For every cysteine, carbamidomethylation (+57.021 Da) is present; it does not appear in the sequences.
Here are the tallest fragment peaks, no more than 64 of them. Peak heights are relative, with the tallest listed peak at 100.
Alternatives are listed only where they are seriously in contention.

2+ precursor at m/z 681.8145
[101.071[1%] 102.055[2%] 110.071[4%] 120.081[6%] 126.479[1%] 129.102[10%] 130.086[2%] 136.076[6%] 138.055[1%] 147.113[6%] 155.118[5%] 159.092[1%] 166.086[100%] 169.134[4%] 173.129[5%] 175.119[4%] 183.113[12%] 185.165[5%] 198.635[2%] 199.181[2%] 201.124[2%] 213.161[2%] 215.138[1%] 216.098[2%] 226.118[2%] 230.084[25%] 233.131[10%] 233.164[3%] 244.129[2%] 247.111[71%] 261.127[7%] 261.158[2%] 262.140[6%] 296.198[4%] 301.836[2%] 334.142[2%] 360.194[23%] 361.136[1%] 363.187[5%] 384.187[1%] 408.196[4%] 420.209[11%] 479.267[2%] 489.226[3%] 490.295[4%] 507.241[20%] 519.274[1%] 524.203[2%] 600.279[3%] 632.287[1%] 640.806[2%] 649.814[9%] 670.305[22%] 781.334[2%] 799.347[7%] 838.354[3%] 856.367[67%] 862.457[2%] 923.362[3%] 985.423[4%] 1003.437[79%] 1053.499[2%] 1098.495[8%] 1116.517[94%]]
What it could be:
#1 VM(ox)LFGEYSGTDK - 0.99
Calculated mass: 1361.6173 Da; Error: -2.1 ppm; Matched intensity: 72%; Species: Sordaria macrospora; Measured neutral mass: 1361.614 Da
Identified fragments: 102.055 is Imm-E | 120.081 is Imm-F | 129.102 is y1-H2O | 130.086 is y1-NH3 | 136.076 is Imm-Y | 147.113 is y1 | 183.113 is b2-CH4SO | 233.131 is internal M(ox)L-CO | 233.164 is internal LF-CO | 244.129 is y2-H2O | 247.111 is b2 | 261.127 is internal M(ox)L | 261.158 is internal LF | 262.140 is y2 | 296.198 is b3-CH4SO | 334.142 is internal FGE | 360.194 is b3 | 361.136 is internal SGTD | 363.187 is y3 | 408.196 is internal M(ox)LF | 420.209 is y4 | 489.226 is y5-H2O | 507.241 is y5 | 600.279 is y11-CH4SO^2 | 632.287 is y11^2 | 649.814 is p-CH4SO^2 | 670.305 is y6 | 781.334 is y7-H2O | 799.347 is y7 | 838.354 is y8-H2O | 856.367 is y8 | 985.423 is y9-H2O | 1003.437 is y9 | 1116.517 is y10

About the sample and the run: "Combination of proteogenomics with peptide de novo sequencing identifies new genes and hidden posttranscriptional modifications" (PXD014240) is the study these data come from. Sample origin: Sordaria macrospora. The sample: strain: R19027 (wild type); genotype: wild type; genome: PRJNA391581; material: mycelium; time: 7 days; medium: BMM liquid medium; method: trypsin digestion, pH 8. Protein cleavage by trypsin.